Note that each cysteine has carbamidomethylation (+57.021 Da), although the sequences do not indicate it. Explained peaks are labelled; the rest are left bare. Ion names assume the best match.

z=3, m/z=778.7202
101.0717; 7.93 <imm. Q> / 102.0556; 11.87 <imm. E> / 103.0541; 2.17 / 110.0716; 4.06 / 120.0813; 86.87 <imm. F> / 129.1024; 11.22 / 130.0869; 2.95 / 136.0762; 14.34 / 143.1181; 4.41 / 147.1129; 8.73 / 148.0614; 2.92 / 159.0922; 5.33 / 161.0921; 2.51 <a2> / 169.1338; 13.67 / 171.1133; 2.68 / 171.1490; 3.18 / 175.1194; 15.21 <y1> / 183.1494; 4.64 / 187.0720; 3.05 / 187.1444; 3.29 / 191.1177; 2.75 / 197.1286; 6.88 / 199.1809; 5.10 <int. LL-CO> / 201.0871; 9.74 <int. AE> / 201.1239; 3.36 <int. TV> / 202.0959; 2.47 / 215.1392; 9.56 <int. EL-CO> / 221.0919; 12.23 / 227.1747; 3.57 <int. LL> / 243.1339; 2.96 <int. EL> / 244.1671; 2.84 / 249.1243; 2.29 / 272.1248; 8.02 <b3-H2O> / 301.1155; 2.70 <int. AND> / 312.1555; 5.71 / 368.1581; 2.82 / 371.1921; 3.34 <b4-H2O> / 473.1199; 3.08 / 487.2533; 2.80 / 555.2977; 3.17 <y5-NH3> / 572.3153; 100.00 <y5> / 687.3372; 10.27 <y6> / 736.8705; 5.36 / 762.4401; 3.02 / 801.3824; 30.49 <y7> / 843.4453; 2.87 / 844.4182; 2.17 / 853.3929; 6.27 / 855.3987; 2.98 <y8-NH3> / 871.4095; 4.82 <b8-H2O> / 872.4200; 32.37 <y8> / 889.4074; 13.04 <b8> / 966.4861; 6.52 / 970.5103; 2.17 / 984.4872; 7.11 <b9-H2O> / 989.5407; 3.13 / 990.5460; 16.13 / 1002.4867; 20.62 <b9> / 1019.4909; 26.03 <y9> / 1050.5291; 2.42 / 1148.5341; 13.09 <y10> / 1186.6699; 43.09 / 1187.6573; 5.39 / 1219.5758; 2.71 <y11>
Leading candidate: TSTVEELELLAEFANDPTAQR
Confidence in the match: high
Molecular formula: C100H160N26O38
Mass error: +0.0 ppm
Matched intensity: 66%
Backbone bonds with an ion: 10 of 20
Protein: DNA-direcetd RNA polymerase II, subunit 9, putative (Tb11.02.5180, Q384T7)
Protein's organism: Trypanosoma brucei

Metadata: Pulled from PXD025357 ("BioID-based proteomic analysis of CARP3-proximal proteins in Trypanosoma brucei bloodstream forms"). The sample was sourced from Trypanosoma brucei. Digestion enzyme: trypsin. The instrument in this experiment was Q Exactive. Fragment peaks have been charge-reduced to 1+ wherever their charge could be determined.